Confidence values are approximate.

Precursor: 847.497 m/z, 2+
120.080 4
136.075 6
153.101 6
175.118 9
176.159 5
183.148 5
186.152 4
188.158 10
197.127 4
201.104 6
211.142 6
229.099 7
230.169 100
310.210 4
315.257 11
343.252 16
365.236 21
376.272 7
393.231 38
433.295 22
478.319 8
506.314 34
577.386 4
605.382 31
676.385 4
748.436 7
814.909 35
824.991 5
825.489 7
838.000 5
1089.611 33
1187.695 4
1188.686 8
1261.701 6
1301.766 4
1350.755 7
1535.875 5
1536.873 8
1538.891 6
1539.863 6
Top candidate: [TMT6plex]-YIVPMITVDGK[TMT6plex] (prob. 0.99)
Calculated mass: 1692.9890 Da; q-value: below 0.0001; Neutral mass: 1692.979 Da
Ion assignments:
* 376.272 = y1
* 433.295 = y2
* 748.436 = y5
* 1089.611 = y8
* 1188.686 = y9
* 1301.766 = y10
* 393.231 = b1
* 506.314 = b2
* 605.382 = b3
* 1261.701 = b9
* 365.236 = a1
* 478.319 = a2
* 577.386 = a3
* 197.127 = internal-VP
* 201.104 = internal-PM-CO
* 229.099 = internal-PM
* 310.210 = internal-IVP
* 136.075 = immonium Y
* 230.169 = tag ion

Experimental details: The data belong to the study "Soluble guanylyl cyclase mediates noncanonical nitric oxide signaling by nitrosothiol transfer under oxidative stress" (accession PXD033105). Species in the dataset: Mus musculus and Rattus norvegicus. The protease used was trypsin. Note that the instrument was Q Exactive HF.